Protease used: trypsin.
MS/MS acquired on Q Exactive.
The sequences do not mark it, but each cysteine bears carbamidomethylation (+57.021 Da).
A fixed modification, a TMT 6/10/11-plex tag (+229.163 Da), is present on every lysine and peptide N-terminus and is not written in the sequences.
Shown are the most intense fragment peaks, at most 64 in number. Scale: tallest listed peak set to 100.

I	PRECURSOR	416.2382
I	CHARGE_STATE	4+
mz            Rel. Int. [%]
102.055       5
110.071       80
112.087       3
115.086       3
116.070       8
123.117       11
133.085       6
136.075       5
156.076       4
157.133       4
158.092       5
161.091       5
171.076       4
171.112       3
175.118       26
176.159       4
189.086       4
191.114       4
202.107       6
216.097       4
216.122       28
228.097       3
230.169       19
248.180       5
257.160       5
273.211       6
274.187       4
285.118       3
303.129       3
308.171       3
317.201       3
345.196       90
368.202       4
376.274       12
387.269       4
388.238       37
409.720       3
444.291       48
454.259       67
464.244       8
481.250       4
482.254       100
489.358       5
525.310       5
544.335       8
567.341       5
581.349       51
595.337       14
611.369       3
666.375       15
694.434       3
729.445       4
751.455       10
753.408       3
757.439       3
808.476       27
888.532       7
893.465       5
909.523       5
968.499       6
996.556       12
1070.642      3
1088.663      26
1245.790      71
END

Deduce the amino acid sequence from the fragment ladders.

The neutral mass calculated from the precursor m/z 416.2382 and charge 4+ is 1660.924 Da.

We read the y series from the C-terminus, starting from water plus a proton (19.018):
y1 175.118: +156.100 = R
y2 274.187: +99.069 = V
y3 387.269: +113.082 = L/I
y4 444.291: +57.022 = G
y5 581.349: +137.058 = H
y6 694.434: +113.085 = L/I
y7 751.455: +57.021 = G
y8 808.476: +57.021 = G
y9 909.523: +101.047 = T
y10 996.556: +87.033 = S
Final y -> MH+: 665.37 = unidentified residues

The b series goes from the N-terminus, and its starting value is a proton (1.007):
b1 345.196: +344.189 = D with the terminal +229.16
b2 482.254: +137.058 = H
b3 595.337: +113.083 = L/I
b4 666.375: +71.038 = A
b5 753.408: +87.033 = S
b 968.499: +215.091 = tentatively N + T, or Q + S, order unknown

Match = DHLASTGGLHGLVR, mass (calc.) = 1660.921 Da. Caveat: nothing in these steps tells L from I.

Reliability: almost certain
Explained peaks: 175.118 y1 | 274.187 y2 | 387.269 y3 | 444.291 y4 | 581.349 y5 | 694.434 y6 | 751.455 y7 | 808.476 y8 | 909.523 y9 | 996.556 y10 | 345.196 b1 | 482.254 b2 | 595.337 b3 | 666.375 b4 | 753.408 b5 | 968.499 b8 | 158.092 y1-NH3 | 257.160 y2-NH3 | 464.244 b2-H2O | 368.202 b5-H2O++ | 893.465 b7-H2O | 317.201 a1 | 454.259 a2 | 567.341 a3 | 161.091 ST-CO internal | 171.076 ST-H2O internal | 171.112 GL internal | 189.086 ST internal | 216.097 TGG internal | 303.129 STGG internal | 308.171 GLH internal | 110.071 imm. H | 112.087 imm. R-NH3 | 230.169 tag ion